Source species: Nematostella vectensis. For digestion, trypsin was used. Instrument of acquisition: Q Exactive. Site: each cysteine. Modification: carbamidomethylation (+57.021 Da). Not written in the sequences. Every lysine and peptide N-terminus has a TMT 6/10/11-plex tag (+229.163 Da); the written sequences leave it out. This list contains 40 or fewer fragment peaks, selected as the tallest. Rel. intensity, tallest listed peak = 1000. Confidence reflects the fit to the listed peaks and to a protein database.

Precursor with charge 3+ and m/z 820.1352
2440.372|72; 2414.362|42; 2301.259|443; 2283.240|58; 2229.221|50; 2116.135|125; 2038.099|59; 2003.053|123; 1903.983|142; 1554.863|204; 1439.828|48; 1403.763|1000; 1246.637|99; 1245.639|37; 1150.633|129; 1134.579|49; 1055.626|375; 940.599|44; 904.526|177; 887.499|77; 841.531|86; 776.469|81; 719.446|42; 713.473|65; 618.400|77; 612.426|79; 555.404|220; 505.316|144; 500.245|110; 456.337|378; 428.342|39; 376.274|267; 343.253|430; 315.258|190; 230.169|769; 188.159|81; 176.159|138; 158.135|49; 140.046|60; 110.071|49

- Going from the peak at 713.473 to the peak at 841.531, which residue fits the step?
  Difference 128.058, in line with glutamine (Q) (residue mass 128.059).

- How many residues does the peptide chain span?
  Length: 18 residues.

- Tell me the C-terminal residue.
  Lysine [K].

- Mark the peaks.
  cleaved tag 230.169 | a(1) 315.258 | b(1) 343.253 | y(1) 376.274 | a(2) 428.342 | b(2) 456.337 | int(DLRD) 500.245 | y(2) 505.316 | b(3) 555.404 | b(4) 612.426 | y(3) 618.400 | b(5) 713.473 | y(4) 719.446 | y(5) 776.469 | b(6) 841.531 | y(6)-NH3 887.499 | y(6) 904.526 | b(7) 940.599 | b(8) 1055.626 | y(8) 1134.579 | y(10) 1403.763 | b(11) 1439.828 | b(12) 1554.863 | y(15) 1903.983 | y(16) 2003.053 | y(17) 2116.135

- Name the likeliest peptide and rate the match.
  1. LLVGTQVDLRDDQGTIEK: 99%